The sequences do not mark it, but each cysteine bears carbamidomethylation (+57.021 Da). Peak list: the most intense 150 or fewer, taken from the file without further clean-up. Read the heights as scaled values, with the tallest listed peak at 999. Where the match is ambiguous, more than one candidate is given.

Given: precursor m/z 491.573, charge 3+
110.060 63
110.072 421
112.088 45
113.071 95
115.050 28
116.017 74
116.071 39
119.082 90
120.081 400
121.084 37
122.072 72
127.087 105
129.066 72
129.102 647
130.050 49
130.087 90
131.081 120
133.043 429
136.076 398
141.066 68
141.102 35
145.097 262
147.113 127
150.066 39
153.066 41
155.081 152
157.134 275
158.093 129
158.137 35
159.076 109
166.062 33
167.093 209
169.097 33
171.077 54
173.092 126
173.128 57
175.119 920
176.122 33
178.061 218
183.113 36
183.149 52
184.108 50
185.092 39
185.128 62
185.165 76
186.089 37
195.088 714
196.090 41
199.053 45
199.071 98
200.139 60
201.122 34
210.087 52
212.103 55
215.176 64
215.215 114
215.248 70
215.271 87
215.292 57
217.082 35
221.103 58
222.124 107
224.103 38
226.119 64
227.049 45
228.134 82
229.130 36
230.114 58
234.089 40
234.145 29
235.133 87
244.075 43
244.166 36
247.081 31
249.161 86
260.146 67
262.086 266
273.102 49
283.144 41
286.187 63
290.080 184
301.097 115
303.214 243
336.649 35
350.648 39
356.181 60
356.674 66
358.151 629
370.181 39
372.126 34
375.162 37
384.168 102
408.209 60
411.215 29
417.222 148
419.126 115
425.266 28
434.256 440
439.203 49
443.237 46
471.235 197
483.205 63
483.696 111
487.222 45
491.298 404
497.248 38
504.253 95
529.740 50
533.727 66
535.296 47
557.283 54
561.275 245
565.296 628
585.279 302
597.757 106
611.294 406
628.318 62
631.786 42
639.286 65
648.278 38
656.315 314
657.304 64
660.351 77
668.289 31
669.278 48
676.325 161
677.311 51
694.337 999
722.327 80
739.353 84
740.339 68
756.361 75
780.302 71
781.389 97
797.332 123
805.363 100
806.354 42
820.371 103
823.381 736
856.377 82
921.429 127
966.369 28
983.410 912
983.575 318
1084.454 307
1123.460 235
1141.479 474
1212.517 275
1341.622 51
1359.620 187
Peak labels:
175.119,y1
417.222,y4
504.253,y5
561.275,y6
660.351,y7
820.371,y8
921.429,y9
529.740,y10 2+
631.786,y12 2+
1359.620,y13
158.093,y1-NH3
487.222,y5-NH3
1341.622,y13-H2O
183.149,a2
110.072,Imm-H
112.088,Imm-R-NH3
120.081,Imm-F
133.043,Imm-C(cam)
121.084,Imm-F isotope
176.122,y1 isotope
Putative peptide: LPGFHTCVGSGGQR
Chance of being right: 99%
Mods: only the fixed ones
Elemental formula: C62H97N21O19S
Residues whose order the peaks leave open: G3-F4, G11-Q13

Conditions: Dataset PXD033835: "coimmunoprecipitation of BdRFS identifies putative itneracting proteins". The sample was sourced from Brachypodium distachyon. Co-IP eluates run briefly on 12.5% SDS-PAGE, excised as single band, reduced, alkylated, in-gel trypsin digested; nanoLC on C18 PepMap 25 cm, 30 min gradient; Q Exactive HF-X top-15 DDA with HCD. Experimental condition: material: leaf; health: healthy; extract: co-immunoprecipitation eluate, in-gel trypsin digest. Protein digestion was performed with trypsin. Fragment m/z values are singly charged equivalents where a charge could be assigned, and as recorded otherwise.